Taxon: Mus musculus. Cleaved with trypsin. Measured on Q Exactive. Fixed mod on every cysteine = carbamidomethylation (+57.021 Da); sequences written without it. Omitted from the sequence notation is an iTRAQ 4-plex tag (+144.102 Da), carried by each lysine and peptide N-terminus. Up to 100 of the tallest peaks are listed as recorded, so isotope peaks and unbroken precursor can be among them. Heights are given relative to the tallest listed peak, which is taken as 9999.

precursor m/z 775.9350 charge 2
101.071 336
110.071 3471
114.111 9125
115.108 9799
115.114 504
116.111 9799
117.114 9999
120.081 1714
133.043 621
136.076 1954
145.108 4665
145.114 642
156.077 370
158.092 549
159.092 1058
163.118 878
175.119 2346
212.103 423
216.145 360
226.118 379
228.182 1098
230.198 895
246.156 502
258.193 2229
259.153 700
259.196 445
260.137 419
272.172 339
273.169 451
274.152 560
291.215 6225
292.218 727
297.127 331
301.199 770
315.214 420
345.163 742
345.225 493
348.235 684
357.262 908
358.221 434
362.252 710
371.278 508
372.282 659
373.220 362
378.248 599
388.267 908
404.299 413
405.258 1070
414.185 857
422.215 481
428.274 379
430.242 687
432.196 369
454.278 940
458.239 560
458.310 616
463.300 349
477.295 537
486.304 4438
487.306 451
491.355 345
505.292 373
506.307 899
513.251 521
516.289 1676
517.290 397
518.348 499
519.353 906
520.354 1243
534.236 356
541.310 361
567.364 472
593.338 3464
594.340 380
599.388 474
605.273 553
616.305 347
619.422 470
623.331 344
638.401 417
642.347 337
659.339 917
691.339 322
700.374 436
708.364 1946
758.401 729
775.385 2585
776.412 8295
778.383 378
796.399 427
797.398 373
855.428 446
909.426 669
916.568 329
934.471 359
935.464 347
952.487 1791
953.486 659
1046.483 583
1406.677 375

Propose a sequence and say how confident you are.
IVEIPFN[+0.9840]STNK
Match confidence: near certain

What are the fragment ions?
114.11: reporter, 115.11: reporter, 115.11: reporter, 116.11: reporter, 117.11: reporter, 120.08: imm F, 145.11: tag ion, 230.20: a1, 258.19: b1, 259.20: b1 13C, 291.22: y1, 292.22: y1 13C, 357.26: b2, 405.26: y2, 458.31: a3, 486.30: b3, 487.31: b3 13C, 506.31: y3, 593.34: y4, 594.34: y4 13C, 599.39: b4, 691.34: y5-NH3, 708.36: y5, 855.43: y6, 934.47: y7-H2O, 952.49: y7, 953.49: y7 13C

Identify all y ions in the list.
y1, y2, y3, y4, y5, y6 and y7.

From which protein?
Sodium/potassium-transporting ATPase subunit alpha-1 (Atp1a1, Q8VDN2), residues 477 to 487.

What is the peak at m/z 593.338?
The peak at m/z 593.338 is y4: the last 4 residues (STNK), charge 1+.

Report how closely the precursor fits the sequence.
The theoretical m/z is 775.9370, which gives an error of -2.6 ppm.